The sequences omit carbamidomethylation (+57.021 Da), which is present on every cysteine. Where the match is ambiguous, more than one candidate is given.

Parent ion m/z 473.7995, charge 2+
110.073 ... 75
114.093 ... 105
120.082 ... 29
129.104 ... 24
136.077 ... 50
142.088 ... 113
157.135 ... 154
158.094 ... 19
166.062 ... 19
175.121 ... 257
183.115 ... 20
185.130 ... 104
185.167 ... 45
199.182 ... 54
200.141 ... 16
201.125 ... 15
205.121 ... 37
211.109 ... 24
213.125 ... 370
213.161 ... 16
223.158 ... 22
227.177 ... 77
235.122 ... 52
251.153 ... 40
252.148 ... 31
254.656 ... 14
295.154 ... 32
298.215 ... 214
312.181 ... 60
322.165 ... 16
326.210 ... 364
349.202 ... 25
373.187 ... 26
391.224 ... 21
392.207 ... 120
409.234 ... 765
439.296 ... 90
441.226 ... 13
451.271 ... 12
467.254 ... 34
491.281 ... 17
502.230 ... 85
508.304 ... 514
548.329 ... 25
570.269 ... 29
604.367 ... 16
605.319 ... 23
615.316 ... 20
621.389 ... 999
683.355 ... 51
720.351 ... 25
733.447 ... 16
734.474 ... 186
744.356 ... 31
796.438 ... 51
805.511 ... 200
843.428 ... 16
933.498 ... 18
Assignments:
110.073	immonium H
114.093	a1
142.088	b1
158.094	y1-NH3
175.121	y1
185.130	a2
185.167	internal-LV-CO
199.182	internal-IL-CO
213.125	b2
213.161	internal-LV
227.177	internal-IL
235.122	internal-PH
254.656	y4(2+)
295.154	y2-NH3
298.215	a3
312.181	y2
326.210	b3
391.224	y3-H2O
392.207	y3-NH3
409.234	y3
439.296	b4
491.281	y4-NH3
508.304	y4
604.367	y5-NH3
621.389	y5
734.474	y6
805.511	y7
Candidates:
#1 [Acetyl]-VAILVPHR	99%
Mods: acetylation on the N-terminus | Formula: C44H75N13O10 | Intensity explained: 83% | Organism: Homo sapiens | Measured neutral mass: 945.584 Da | Stretches of unproven order: none

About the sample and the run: The sample comes from Homo sapiens. Proteins were digested with trypsin. Fragmentation = HCD.